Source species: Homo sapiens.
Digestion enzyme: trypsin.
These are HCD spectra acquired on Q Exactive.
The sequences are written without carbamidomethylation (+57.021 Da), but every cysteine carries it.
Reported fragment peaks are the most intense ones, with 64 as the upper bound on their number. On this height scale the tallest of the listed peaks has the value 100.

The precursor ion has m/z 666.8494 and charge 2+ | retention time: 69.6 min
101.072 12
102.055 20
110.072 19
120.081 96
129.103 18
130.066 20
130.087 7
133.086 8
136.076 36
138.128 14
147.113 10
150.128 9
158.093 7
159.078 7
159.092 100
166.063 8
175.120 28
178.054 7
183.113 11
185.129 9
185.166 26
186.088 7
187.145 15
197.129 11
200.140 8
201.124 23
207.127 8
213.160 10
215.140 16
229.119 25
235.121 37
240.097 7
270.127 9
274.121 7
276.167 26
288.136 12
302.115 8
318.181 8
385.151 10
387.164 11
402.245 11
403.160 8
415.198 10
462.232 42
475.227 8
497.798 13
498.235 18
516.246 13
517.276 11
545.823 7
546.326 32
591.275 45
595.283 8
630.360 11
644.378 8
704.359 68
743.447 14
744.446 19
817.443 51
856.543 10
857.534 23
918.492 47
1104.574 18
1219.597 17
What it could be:
  IDWTLLEGETR (prob. 99%)
Molecular formula: C59H93N15O20; Theoretical neutral mass: 1331.6721 Da; Cleavages seen: 9 of 10; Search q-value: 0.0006; Source protein: Plastin-3 (PLS3, P13797); Peptide ends: one end was not made by the enzyme; Order not fixed by the main ion series: G8-E9
Labelled peaks: Imm-E 102.055, y(1)-NH3 158.093, Imm-W 159.092, y(1) 175.120, int TL-CO 187.145, int TL-H2O 197.129, a(2) 201.124, int TL 215.140, b(2) 229.119, int WT-H2O 270.127, int DW-CO 274.121, y(2) 276.167, int WT 288.136, int DW 302.115, int DWT-H2O 385.151, int DWT 403.160, b(3) 415.198, y(4) 462.232, b(4)-H2O 498.235, b(4) 516.246, y(5) 591.275, y(6) 704.359, y(7) 817.443, y(8) 918.492, y(9) 1104.574, y(10) 1219.597